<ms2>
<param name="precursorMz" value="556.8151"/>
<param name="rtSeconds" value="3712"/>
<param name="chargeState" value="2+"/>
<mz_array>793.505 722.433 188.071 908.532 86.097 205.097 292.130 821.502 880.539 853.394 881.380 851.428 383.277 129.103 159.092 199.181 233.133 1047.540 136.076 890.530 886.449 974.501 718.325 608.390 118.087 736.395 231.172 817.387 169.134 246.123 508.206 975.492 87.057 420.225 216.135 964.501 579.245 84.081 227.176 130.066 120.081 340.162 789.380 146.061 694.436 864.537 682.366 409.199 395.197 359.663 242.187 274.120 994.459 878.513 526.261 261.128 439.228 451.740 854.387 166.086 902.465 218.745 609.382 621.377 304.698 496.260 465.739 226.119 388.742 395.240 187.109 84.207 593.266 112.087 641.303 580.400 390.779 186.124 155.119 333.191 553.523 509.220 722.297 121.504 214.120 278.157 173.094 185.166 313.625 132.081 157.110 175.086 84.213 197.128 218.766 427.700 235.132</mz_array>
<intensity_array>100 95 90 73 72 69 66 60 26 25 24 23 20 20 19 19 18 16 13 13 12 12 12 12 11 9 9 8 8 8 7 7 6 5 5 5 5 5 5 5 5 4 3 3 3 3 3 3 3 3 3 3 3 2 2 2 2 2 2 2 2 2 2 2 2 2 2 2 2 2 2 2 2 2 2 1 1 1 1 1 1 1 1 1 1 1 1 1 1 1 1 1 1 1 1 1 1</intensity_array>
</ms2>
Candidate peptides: {"IIRPQNVSW": "99%"}
Mods: none | Chemical formula: C51H81N15O13 | Monoisotopic mass: 1111.6138 Da | Error: +1.6 ppm | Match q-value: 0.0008 | From protein: Pseudouridylate synthase 7 homolog (PUS7, Q96PZ0) | Position in protein: 578-586 | Observed mass: 1111.616 Da
Fragment matches: 205.097 -> y1 | 292.130 -> y2 | 886.449 -> y7 | 227.176 -> b2 | 383.277 -> b3 | 608.390 -> b5 | 304.698 -> b5++ | 722.433 -> b6 | 821.502 -> b7 | 908.532 -> b8 | 274.120 -> y2-H2O | 890.530 -> b8-H2O | 199.181 -> a2 | 694.436 -> a6 | 793.505 -> a7 | 880.539 -> a8 | 186.124 -> internal NV-CO | 187.109 -> internal VS | 214.120 -> internal NV | 226.119 -> internal PQ | 340.162 -> internal PQN | 439.228 -> internal PQNV | 526.261 -> internal PQNVS | 86.097 -> imm L/I | 87.057 -> imm N | 112.087 -> imm R-NH3 | 159.092 -> imm W
Probable co-eluting peptide: M[Oxidation]LDDRAYLV (2+, m/z 556.28): 118.087 -> y1 | 231.172 -> y2 | 261.128 -> b2 | 621.377 -> y5 | 718.325 -> b6 | 736.395 -> y6 | 851.428 -> y7 | 881.380 -> b7

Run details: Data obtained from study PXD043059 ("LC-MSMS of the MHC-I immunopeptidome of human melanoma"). The sample was sourced from Homo sapiens. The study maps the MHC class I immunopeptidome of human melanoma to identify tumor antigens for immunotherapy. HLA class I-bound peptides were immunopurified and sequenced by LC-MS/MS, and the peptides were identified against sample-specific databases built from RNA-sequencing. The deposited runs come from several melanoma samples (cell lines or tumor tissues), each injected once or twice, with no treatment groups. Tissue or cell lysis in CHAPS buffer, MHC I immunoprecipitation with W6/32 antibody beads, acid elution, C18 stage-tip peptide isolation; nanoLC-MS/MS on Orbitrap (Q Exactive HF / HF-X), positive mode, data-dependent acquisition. Experimental condition: extract: MHC class I immunoprecipitated peptides. Digestion: none; peptides measured without protease treatment.